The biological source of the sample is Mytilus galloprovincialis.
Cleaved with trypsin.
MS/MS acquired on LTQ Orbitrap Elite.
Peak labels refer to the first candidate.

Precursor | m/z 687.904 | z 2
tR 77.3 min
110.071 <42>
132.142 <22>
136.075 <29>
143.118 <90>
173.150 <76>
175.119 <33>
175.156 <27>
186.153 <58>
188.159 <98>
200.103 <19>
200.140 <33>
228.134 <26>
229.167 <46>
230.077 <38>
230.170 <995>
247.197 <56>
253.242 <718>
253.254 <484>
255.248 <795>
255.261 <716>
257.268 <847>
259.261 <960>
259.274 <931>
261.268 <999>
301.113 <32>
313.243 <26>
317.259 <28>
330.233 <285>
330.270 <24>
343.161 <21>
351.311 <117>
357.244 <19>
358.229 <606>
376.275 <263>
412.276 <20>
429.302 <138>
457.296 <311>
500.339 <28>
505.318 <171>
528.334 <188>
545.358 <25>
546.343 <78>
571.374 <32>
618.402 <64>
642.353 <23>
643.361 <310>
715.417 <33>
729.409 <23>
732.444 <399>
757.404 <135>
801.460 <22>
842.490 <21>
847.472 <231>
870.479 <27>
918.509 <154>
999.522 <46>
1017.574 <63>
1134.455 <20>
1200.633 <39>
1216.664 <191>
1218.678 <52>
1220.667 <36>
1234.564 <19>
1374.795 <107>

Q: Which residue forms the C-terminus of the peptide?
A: Lysine, written K.

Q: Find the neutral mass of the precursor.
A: The neutral mass is 1373.793 Da, from (m/z − 1.00728) × 2.

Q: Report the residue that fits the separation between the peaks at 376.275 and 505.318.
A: Peak-to-peak difference 129.043; matches glutamate (E), residue mass 129.043.

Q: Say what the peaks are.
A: 376.275 is y1; 505.318 is y2; 618.402 is y3; 732.444 is y4; 847.472 is y5; 918.509 is y6; 1017.574 is y7; 358.229 is b1; 457.296 is b2; 528.334 is b3; 643.361 is b4; 757.404 is b5; 999.522 is b7; 715.417 is y4-NH3; 330.233 is a1; 429.302 is a2; 500.339 is a3; 729.409 is a5; 1374.795 is precursor; 301.113 is internal AN(deam)N; 343.161 is internal N(deam)NI; 230.170 is intact tag

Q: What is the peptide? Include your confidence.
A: (tmt)-QVAN(deam)NIEK(tmt)
Confidence: secure, 99%

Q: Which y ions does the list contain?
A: y1, y2, y3, y4, y5, y6 and y7.

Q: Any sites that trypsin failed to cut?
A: No missed cleavages.

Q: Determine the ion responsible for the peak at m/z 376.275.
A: The peak at m/z 376.275 is assigned to y1, which represents the last residue (K), charge 1+.